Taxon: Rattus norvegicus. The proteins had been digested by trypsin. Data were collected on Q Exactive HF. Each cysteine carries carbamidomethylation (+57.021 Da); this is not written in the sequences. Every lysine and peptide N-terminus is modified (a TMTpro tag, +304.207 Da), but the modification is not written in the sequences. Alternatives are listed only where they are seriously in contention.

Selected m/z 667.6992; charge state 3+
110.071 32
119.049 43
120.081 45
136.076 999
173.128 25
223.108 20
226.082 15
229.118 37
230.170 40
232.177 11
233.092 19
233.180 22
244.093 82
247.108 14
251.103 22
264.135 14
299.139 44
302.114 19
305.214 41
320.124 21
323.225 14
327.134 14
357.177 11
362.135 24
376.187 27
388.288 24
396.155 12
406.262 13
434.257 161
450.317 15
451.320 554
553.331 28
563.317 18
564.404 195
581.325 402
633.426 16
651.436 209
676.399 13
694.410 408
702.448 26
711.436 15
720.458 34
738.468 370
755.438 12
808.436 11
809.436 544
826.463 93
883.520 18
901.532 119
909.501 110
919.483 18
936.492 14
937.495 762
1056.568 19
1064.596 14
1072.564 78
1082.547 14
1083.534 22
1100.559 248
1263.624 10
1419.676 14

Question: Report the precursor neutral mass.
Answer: That works out to 2000.076 Da: (m/z − 1.00728) × 3.

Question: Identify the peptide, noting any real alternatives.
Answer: EFLDQYYSSIK - 0.99

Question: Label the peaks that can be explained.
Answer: 120.081 (imm(F)); 136.076 (imm(Y)); 223.108 (internal-YS-CO); 229.118 (internal-LD); 233.092 (internal-YS-H2O); 244.093 (internal-DQ); 251.103 (internal-YS); 299.139 (internal-YY-CO); 305.214 (cleaved tag); 327.134 (internal-YY); 357.177 (internal-LDQ); 376.187 (internal-FLD); 406.262 (a1); 434.257 (b1); 451.320 (y1); 553.331 (a2); 563.317 (b2-H2O); 564.404 (y2); 581.325 (b2); 633.426 (y3-H2O); 651.436 (y3); 676.399 (b3-H2O); 694.410 (b3); 720.458 (y4-H2O); 738.468 (y4); 809.436 (b4); 883.520 (y5-H2O); 901.532 (y5); 909.501 (a5); 919.483 (b5-H2O); 937.495 (b5); 1064.596 (y6); 1072.564 (a6); 1082.547 (b6-H2O); 1083.534 (b6-NH3); 1100.559 (b6); 1263.624 (b7); 1419.676 (b9-H2O)